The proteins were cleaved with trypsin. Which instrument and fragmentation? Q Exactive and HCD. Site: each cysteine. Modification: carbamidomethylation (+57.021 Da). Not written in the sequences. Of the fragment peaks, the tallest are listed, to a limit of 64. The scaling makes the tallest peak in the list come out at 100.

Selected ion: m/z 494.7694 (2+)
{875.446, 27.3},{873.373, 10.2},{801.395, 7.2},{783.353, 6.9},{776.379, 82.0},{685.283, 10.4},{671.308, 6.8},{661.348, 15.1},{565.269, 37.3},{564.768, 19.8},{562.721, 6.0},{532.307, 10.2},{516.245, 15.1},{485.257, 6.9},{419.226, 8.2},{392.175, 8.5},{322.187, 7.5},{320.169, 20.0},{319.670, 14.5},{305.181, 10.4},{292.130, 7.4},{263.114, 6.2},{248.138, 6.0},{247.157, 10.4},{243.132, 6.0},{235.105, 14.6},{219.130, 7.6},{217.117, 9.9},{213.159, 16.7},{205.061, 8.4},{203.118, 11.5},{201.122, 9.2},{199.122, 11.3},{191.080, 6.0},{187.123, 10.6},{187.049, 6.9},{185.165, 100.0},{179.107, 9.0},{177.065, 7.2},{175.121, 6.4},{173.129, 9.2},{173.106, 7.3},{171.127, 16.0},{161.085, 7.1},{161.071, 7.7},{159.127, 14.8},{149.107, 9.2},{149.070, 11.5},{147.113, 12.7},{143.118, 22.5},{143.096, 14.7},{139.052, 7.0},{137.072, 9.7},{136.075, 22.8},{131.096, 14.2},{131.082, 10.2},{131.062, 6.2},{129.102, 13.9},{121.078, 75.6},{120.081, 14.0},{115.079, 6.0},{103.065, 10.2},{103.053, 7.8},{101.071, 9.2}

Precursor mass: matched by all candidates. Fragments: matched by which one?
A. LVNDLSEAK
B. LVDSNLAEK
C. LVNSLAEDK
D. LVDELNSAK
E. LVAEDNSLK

D, namely LVDELNSAK. b and y ions that find a matching peak: 4 for A, 5 for B, 4 for C, 8 for D and 4 for E.

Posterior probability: 99%
Identified fragments: y1-H2O at 129.102, y1 at 147.113, a2 at 185.165, y2-NH3 at 201.122, b2 at 213.159, y3 at 305.181, y4 at 419.226, y5 at 532.307, y6 at 661.348, y7 at 776.379, y8 at 875.446